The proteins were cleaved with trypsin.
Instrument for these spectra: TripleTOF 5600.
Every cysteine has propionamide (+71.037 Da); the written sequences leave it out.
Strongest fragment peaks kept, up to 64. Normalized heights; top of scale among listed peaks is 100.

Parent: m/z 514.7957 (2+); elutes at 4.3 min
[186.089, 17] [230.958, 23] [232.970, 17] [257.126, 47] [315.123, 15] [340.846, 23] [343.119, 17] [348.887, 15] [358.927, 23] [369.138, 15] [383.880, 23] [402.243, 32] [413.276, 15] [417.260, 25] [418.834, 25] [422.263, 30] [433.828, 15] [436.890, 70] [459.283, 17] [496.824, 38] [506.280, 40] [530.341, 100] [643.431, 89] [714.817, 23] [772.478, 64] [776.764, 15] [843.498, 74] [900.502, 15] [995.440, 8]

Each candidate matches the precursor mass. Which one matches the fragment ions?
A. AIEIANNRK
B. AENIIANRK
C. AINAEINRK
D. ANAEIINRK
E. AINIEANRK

D - ANAEIINRK. Series b and y, matched ions: 1 for A, 1 for B, 2 for C, 8 for D and 1 for E.

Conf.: 0.99
Peak assignments: 186.089 is b2; 257.126 is b3; 369.138 is b4-NH3; 417.260 is y3; 422.263 is y7²⁺; 506.280 is precursor-NH3²⁺; 530.341 is y4; 643.431 is y5; 772.478 is y6; 843.498 is y7